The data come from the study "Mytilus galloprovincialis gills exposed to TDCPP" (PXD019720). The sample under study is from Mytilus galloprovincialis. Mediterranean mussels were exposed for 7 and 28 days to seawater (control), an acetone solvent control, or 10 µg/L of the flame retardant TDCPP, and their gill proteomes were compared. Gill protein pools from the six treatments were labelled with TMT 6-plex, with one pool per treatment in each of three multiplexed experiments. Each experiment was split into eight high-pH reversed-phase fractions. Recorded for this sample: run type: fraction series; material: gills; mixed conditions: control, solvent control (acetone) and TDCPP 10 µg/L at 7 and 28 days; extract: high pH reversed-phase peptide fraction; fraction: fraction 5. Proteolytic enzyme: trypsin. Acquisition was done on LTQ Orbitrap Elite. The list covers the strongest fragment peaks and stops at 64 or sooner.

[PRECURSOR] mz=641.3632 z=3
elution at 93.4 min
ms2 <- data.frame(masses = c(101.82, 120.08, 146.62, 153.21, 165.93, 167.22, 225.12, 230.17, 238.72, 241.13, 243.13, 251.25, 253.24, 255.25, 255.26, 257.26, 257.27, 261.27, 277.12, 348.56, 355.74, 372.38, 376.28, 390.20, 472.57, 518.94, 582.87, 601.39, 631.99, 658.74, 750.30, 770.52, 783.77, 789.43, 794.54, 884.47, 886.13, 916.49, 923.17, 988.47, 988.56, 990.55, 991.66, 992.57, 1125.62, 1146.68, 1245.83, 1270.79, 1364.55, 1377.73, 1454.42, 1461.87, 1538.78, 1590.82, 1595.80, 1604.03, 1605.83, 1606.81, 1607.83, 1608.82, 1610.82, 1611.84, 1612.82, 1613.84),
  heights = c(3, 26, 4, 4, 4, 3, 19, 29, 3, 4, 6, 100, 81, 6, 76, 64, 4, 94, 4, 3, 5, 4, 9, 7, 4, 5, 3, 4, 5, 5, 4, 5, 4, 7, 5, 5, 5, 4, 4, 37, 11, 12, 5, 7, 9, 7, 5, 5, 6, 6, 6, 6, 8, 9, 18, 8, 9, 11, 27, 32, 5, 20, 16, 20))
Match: [Acetyl]-SLFETRPDNSK[TMT6plex]K[TMT6plex] [90%]
PTMs: acetylation on the N-terminus, a TMT 6/10/11-plex tag on K11 and a TMT 6/10/11-plex tag on K12 | Precursor error: +0.2 ppm | Explained intensity: 15% | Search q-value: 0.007 | Protein match: Uncharacterized protein (MGAL_10B018108, A0A8B6ES13) | Protein positions: 2-13 | Species: Mytilus galloprovincialis | Order not fixed by the main ion series: S1-L2, E4-R6, P7-D8, N9-K11
Peak labels: 988.47 -> b8 | 230.17 -> cleaved tag | 120.08 -> imm(F) | 225.12 -> b2-H2O | 376.28 -> y1 | 1146.68 -> y6 | 390.20 -> b3 | 243.13 -> b2